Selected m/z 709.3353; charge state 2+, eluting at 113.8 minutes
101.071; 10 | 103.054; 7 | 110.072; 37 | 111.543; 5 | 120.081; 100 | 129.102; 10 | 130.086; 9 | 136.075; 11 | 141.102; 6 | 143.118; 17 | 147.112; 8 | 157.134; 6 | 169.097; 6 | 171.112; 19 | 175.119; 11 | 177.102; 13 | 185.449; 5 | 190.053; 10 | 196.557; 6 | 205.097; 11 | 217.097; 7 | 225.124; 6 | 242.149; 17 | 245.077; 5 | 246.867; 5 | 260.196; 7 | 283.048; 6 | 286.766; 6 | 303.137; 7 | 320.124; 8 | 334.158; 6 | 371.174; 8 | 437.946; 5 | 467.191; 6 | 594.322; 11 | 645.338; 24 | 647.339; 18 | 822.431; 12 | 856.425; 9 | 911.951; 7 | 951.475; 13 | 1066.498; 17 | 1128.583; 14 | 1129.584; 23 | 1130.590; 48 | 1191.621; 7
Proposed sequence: FGFDEIDNGYLK
Confidence: near certain
Calculated monoisotopic mass: 1416.6561 Da; Mass error: -0.1 ppm; Share of listed intensity explained: 39%; Cleavages seen: 7 of 11; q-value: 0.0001; Protein's organism: Sparus aurata; Observed mass: 1416.656 Da
Fragment ions:
120.081	imm(F)
1066.498	y9
177.102	a2
951.475	y8
822.431	y7
136.075	imm(Y)
594.322	y5
205.097	b2
129.102	y1-H2O
130.086	y1-NH3
147.112	y1
320.124	internal-GFD
260.196	y2
467.191	b4

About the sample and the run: Species of origin: Sparus aurata. The sample: material: liver; trial: overcrowding; time: 54 days. For digestion, trypsin was used. Mass spectrometer: Q Exactive.